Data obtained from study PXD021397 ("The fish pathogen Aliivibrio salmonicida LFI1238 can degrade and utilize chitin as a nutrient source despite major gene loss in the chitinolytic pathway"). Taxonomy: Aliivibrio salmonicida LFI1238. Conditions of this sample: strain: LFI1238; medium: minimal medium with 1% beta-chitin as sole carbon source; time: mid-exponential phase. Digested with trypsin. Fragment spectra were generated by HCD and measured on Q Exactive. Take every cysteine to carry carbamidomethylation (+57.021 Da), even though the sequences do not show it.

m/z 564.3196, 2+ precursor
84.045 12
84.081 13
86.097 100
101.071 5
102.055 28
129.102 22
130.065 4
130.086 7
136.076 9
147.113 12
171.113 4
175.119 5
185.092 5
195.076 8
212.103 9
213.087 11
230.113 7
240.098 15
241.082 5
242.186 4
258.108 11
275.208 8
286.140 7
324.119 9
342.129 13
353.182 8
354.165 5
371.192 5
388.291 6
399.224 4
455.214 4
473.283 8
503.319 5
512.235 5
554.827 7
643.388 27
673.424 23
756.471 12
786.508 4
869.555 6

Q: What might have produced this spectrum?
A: (pyro)-QTELGLDLKK (confidence 99%)

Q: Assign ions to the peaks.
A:
84.045,a1
84.081,imm K-NH3
86.097,imm L/I
101.071,imm Q
102.055,imm E
129.102,y1-H2O
130.086,y1-NH3
147.113,y1
171.113,internal LG
185.092,a2
195.076,b2-H2O
213.087,b2
242.186,internal LK
275.208,y2
286.140,internal GLD
324.119,b3-H2O
342.129,b3
388.291,y3
399.224,internal LGLD
455.214,b4
503.319,y4
512.235,b5
673.424,y6
786.508,y7
Likely co-fragmented peptide: QEIIGLAQVR, charge 2, m/z 563.84; its peaks: y1 175.119, b2 258.108, b3 371.192, y4 473.283, y6 643.388, y7 756.471, y8 869.555